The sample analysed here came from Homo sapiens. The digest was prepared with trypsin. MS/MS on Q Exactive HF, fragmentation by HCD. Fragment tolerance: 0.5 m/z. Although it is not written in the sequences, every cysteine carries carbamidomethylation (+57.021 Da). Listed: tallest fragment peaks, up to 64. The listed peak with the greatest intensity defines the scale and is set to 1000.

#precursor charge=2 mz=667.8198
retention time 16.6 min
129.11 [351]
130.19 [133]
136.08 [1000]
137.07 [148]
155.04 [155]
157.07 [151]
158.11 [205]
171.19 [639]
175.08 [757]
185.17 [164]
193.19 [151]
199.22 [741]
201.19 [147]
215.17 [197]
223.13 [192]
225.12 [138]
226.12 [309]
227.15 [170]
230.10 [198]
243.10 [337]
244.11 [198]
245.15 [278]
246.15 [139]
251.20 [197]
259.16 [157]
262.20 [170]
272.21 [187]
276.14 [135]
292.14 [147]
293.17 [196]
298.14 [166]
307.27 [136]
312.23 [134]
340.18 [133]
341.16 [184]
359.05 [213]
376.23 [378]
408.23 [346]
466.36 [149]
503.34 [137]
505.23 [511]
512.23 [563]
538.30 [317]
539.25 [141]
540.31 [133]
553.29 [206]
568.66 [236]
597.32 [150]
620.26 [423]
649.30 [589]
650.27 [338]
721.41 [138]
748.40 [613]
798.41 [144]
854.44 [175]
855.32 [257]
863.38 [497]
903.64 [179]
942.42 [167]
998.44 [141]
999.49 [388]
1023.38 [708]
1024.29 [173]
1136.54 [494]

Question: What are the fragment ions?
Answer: 175.08 = y1, 376.23 = y4, 505.23 = y5, 620.26 = y6, 748.40 = y7, 863.38 = y8, 1023.38 = y9, 512.23 = y9^2+, 1136.54 = y10, 568.66 = y10^2+, 199.22 = b2, 312.23 = b3, 157.07 = y1-18, 158.11 = y1-17, 942.42 = b8-17, 171.19 = a2, 1024.29 = y9 isotope

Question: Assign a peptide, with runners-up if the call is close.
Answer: VVICDKDESGGR [very high]

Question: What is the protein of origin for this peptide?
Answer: L-fucose dehydrogenase (HSD17B14, Q9BPX1), residues 36 to 47.

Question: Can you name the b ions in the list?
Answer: b2 and b3.

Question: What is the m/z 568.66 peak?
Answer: The m/z 568.66 peak is y10^2+, meaning the last 10 residues (ICDKDESGGR), charge 2+.

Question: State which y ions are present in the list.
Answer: y1, y4, y5, y6, y7, y8, y9 and y10.